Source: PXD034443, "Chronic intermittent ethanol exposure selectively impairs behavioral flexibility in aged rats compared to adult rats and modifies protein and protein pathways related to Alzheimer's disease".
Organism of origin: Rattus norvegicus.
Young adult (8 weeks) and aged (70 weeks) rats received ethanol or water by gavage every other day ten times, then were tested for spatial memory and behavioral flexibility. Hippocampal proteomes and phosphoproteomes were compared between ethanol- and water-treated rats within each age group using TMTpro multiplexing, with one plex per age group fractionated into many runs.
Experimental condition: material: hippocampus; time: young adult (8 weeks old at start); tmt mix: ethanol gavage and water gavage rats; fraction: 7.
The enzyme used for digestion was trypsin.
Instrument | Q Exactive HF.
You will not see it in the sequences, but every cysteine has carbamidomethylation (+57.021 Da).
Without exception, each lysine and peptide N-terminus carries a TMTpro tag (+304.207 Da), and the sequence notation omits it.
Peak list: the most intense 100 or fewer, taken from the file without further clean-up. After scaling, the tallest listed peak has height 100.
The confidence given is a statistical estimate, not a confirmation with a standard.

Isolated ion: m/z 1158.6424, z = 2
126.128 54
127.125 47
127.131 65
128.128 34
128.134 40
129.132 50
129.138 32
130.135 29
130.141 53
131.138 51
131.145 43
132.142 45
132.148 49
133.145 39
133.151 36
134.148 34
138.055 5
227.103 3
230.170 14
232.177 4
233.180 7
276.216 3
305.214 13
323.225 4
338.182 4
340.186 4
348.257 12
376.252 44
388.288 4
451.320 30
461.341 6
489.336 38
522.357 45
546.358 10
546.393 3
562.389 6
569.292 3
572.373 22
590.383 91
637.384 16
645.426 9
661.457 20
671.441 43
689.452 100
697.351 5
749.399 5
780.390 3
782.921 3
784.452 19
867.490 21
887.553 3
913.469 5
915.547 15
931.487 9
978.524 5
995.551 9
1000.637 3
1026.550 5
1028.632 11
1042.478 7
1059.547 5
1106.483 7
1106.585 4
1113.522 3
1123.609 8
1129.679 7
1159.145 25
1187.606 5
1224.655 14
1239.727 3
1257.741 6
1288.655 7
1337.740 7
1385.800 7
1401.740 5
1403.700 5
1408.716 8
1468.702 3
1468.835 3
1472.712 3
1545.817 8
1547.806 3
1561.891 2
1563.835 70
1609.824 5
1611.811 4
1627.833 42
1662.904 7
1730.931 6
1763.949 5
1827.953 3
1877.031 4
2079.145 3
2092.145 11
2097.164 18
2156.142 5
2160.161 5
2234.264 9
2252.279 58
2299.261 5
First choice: ALTVPELTQQM[Oxidation]FDAK (firm)
Modifications: oxidation on M11
Elemental formula: C91[13C]14H172N20[15N]4O31S
Precursor error: +0.4 ppm
Share of listed intensity explained: 84%
Bond coverage: 13 of 14
Order not shown by the fragments: P5-E6
Assignments:
ion	m/z
b4	689.452
b3	590.383
y11-64	1563.835
tag reporter	127.131
tag reporter	126.128
tag reporter	130.141
tag reporter	131.138
tag reporter	129.132
tag reporter	132.148
tag reporter	127.125
y2	522.357
tag reporter	132.142
b1	376.252
tag reporter	131.145
b4-18	671.441
y11	1627.833
tag reporter	128.134
tag reporter	133.145
b2	489.336
tag reporter	133.151
tag reporter	134.148
tag reporter	128.128
tag reporter	129.138
y1	451.320
tag reporter	130.135
b3-18	572.373
y5-64	867.490
a4	661.457
y4	784.452
y3	637.384
b6	915.547
y8-64	1224.655
cleaved tag	305.214
a1	348.257
b7	1028.632
y6-64	995.551
y5	931.487
y7-64	1123.609
y9-64	1337.740
b8	1129.679
y12-64	1662.904
y8	1288.655
b10	1385.800
b13-64	1730.931
b9	1257.741
a2	461.341
a3	562.389
y9	1401.740
y7	1187.606
int(PELTQQ)	697.351
y6	1059.547
y13-64	1763.949
y11-18	1609.824
int(PEL)	340.186
y14-64	1877.031
int(PE)	227.103
int(PELTQ)	569.292
a6	887.553
b9-18	1239.727
y13	1827.953
b11-64	1468.835
a7	1000.637